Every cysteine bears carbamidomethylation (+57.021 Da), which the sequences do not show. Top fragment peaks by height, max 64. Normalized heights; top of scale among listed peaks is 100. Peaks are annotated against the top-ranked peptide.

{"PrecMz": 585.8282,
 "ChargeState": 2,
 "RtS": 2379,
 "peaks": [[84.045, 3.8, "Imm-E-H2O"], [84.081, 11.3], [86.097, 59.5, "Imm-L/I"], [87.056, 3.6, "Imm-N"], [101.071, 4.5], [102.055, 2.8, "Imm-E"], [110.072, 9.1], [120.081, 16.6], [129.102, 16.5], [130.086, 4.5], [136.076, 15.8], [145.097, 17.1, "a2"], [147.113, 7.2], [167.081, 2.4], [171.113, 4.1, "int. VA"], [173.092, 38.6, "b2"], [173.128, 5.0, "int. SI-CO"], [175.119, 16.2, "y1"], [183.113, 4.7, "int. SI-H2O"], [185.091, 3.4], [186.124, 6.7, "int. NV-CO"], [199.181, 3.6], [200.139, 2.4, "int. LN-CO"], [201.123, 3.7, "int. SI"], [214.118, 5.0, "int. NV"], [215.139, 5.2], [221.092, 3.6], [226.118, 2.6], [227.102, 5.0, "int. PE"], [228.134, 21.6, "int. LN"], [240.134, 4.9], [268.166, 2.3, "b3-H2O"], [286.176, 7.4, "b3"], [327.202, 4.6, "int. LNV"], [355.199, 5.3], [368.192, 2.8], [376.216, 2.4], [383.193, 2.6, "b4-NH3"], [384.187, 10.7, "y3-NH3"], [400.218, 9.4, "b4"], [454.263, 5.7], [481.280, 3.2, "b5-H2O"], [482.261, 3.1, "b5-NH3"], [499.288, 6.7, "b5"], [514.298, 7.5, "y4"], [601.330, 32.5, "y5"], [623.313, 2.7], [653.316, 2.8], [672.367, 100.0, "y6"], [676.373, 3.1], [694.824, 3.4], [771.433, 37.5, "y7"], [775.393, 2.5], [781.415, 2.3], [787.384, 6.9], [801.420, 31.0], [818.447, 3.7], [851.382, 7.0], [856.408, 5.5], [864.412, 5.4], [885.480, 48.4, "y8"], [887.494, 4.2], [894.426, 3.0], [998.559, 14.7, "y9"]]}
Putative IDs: {"TALNVASIPER": "99%"}
Chemical formula: C50H87N15O17; Calculated mass: 1169.6404 Da; Precursor error: +1.2 ppm; Species: Sordaria macrospora; Measured neutral mass: 1169.642 Da; Stretches of unproven order: T1-A2, I8-E10

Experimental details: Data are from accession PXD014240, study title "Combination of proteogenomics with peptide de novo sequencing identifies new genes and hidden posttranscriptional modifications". The analysed material came from Sordaria macrospora. Sample details: strain: R19027 (wild type); genotype: wild type; genome: PRJNA391581; material: mycelium; time: 7 days; medium: BMM liquid medium; method: trypsin digestion, pH 8. Digestion enzyme: trypsin.